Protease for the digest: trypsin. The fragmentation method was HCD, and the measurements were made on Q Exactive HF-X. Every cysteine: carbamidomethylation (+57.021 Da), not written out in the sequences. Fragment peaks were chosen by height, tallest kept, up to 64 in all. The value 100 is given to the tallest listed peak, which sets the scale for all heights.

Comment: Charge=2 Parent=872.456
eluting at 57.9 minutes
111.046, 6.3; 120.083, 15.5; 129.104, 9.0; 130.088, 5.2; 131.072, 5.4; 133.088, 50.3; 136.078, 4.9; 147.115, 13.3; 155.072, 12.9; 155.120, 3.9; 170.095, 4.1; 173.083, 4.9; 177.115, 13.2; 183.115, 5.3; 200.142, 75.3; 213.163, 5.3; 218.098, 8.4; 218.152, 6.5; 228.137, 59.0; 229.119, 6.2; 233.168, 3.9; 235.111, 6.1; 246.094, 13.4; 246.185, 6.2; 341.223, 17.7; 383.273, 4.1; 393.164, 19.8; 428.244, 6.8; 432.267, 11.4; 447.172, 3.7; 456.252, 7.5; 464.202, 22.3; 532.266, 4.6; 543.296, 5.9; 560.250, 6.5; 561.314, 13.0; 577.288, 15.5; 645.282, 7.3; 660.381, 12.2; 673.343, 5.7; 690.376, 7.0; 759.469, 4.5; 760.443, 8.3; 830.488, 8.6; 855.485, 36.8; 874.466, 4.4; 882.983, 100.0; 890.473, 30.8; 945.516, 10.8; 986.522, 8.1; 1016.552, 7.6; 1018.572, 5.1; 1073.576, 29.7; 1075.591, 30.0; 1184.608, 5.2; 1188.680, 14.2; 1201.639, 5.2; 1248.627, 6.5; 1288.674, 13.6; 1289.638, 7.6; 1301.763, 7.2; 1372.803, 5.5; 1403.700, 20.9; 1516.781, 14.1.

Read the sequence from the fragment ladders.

Precursor record: m/z 872.456 | charge 2+ | neutral mass 1742.897 Da.

The y series goes from the C-terminus, and its starting value is water plus a proton (19.018):
y1 147.115: +128.097 = K
y2 246.185: +99.070 = V
y3 432.267: +186.082 = W
y4 561.314: +129.047 = E
y5 660.381: +99.067 = V
y7 830.488: +170.107 = a gap, perhaps A + V, or G + L/I
y8 945.516: +115.028 = D
y9 1016.552: +71.036 = A
y10 1073.576: +57.024 = G
y11 1201.639: +128.063 = Q
y12 1288.674: +87.035 = S
y13 1403.700: +115.026 = D
y14 1516.781: +113.081 = L/I
Taking the last y ion from MH+ leaves 227.12 = a gap, perhaps A + R, or L/I + N, or Q + V

Stepping through the b ions from the N-terminus, beginning from a proton (1.007):
b2 228.137: +227.130 = a gap, perhaps A + R, or L/I + N, or Q + V
b3 341.223: +113.086 = L/I
b4 456.252: +115.029 = D

Combined: <227.130>LDSQGAD<170.107>VEWVK. These steps give only the mass of each gap. L is written for L/I.

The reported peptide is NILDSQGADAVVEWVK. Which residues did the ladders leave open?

Gap 227.130 -> NI (227.127)
Gap 170.107 -> AV (170.106)
The peptide's calculated mass is 1742.884 Da.

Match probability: 0.90
Labelled peaks:
129.10: y1-H2O
130.09: y1-NH3
147.12: y1
200.14: a2
228.14: b2
246.19: y2
341.22: b3
432.27: y3
456.25: b4
543.30: y4-H2O
561.31: y4
660.38: y5
830.49: y7
945.52: y8
1016.55: y9
1073.58: y10
1184.61: y11-NH3
1201.64: y11
1288.67: y12
1403.70: y13
1516.78: y14